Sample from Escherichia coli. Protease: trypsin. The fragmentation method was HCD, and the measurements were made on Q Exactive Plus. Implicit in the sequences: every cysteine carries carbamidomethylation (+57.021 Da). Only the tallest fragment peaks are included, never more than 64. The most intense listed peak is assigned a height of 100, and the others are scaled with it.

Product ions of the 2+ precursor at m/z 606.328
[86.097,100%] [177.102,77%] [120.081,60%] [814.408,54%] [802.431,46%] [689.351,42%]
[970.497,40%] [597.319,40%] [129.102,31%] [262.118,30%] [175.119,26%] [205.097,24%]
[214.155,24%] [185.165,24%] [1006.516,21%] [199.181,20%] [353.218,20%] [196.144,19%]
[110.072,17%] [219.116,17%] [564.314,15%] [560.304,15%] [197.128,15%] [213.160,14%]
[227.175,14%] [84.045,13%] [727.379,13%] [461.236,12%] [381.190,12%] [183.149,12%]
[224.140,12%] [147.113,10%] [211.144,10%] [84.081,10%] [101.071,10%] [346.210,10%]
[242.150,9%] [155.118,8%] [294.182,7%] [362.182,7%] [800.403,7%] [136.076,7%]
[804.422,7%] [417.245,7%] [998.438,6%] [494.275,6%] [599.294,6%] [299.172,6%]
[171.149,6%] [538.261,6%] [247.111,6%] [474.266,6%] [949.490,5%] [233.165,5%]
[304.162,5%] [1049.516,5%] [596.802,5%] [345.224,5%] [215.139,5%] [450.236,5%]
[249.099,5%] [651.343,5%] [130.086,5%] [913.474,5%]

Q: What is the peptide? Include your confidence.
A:
  QLGVSYFLER: fairly confident, 90%

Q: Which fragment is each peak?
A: 86.097 is imm(L/I), 120.081 is imm(F), 814.408 is y(6), 970.497 is y(8), 597.319 is precursor-H2O 2+, 175.119 is y(1), 214.155 is a(2), 564.314 is y(4), 84.045 is imm(E-H2O), 727.379 is y(5), 224.140 is b(2)-H2O, 101.071 is a(1), 242.150 is b(2), 136.076 is imm(Y), 417.245 is y(3), 299.172 is b(3), 304.162 is y(2), 913.474 is y(7)

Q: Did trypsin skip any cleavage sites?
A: It has none.